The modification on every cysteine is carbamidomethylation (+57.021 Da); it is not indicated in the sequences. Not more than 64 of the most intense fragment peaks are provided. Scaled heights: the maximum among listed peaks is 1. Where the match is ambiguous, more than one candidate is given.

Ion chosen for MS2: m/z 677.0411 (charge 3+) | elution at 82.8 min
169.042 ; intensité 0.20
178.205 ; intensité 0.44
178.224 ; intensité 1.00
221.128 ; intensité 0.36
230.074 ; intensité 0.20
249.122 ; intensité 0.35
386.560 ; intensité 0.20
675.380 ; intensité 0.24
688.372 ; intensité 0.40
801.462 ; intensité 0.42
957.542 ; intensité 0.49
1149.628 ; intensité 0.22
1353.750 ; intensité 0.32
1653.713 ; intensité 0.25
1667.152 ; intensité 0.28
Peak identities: a_2 at 221.128 | b_2 at 249.122 | y_5 at 688.372 | y_6 at 801.462 | y_8 at 957.542 | y_12 at 1353.750
Candidate: TFVNITPAEVGVLVGK(gg)DR (prob. 90%)
Chemical formula: C90H149N25O28
Error: +0.5 ppm
Matched intensity: 44%
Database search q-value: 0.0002
Neutral mass: 2028.101 Da
Order not shown by the fragments: T1-F2, V3-T6, P7-V10, G11-V12, V14-R18

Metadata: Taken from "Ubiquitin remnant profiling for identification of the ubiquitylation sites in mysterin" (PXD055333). Material from Homo sapiens was analysed. Recorded for this sample: strain: HEK293T; material: cells; genotype: mysterin ATPase mutant (K2426A/K2775A) overexpression; extract: K-ε-GG ubiquitin remnant peptide enrichment. Digested with trypsin. The measurements used Orbitrap Fusion Lumos as the mass spectrometer and HCD for fragmentation.